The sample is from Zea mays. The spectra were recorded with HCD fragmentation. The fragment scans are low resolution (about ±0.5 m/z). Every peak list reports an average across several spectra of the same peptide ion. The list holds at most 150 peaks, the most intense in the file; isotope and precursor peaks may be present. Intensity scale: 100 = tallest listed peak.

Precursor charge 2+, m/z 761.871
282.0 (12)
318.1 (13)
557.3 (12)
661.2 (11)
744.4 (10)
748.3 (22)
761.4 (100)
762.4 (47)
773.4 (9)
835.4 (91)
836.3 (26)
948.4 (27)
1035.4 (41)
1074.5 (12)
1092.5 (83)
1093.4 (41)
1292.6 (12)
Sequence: ETSLGSISSNVSDAR [99%]
Modifications: none
Calculated monoisotopic mass: 1521.7271 Da
Backbone bonds with an ion: 8 of 14
Residues whose order the peaks leave open: E1-T2, N10-R15
Peaks accounted for: 661.2 (y6); 748.3 (y7); 835.4 (y8); 948.4 (y9); 1035.4 (y10); 1092.5 (y11); 1292.6 (y13); 318.1 (b3); 1074.5 (y11-H2O); 557.3 (b6-H2O); 836.3 (y8 M+1); 1093.4 (y11 M+1)